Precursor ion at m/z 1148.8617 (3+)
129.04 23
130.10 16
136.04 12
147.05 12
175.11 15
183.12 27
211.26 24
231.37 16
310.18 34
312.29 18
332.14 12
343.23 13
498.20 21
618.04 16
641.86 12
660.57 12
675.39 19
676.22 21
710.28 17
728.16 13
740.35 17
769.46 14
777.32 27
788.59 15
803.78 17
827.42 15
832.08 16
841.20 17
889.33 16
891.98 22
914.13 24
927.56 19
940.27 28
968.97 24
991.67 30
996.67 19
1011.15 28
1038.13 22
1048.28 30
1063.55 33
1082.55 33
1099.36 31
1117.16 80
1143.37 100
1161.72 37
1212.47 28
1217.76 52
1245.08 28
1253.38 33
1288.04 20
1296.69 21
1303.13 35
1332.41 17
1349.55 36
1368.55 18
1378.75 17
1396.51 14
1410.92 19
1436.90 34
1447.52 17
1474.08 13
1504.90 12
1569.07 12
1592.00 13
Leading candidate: KEDAEHMVAAQQDTLDAEIHIETENQGMYK (prob. 0.99)
Theoretical neutral mass: 3443.5609 Da | Precursor error: +0.7 ppm | Bond coverage: 19 of 29 | Protein match: Brefeldin A-inhibited guanine nucleotide-exchange protein 2 (Arfgef2, A2A5R2) | Protein positions: 1582-1611 | Precursor neutral mass: 3443.563 Da | Residues whose order the peaks leave open: K1-E2, D3-E5, Q11-D13, T14-L15, E22-E24, N25-Q26, G27-M28
Fragment assignments:
  129.04 y1-H2O
  136.04 imm Y
  147.05 y1
  310.18 y2
  498.20 y4
  675.39 y11²⁺
  710.28 b6
  740.35 y6
  788.59 y20³⁺
  832.08 y14²⁺
  841.20 b7
  889.33 y15²⁺
  891.98 b16²⁺
  927.56 b17²⁺
  940.27 b8
  991.67 b18²⁺
  996.67 y17²⁺
  1048.28 b19²⁺
  1063.55 y28³⁺
  1082.55 b10
  1099.36 y9
  1117.16 b20²⁺
  1212.47 y10
  1217.76 y21²⁺
  1253.38 y22²⁺
  1349.55 y11
  1368.55 y24²⁺
  1436.90 y25²⁺
  1474.08 b26²⁺

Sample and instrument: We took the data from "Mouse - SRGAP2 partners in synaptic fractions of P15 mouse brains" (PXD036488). Material from Mus musculus was analysed. Recorded for this sample: strain: Swiss; material: brain synaptic membrane fraction; time: postnatal day 15; extract: co-immunoprecipitation, on-bead tryptic digest. The proteins underwent trypsin digestion. Note that the data were acquired on Orbitrap Fusion with HCD fragmentation. MS2 resolution: low (0.5 m/z tolerance).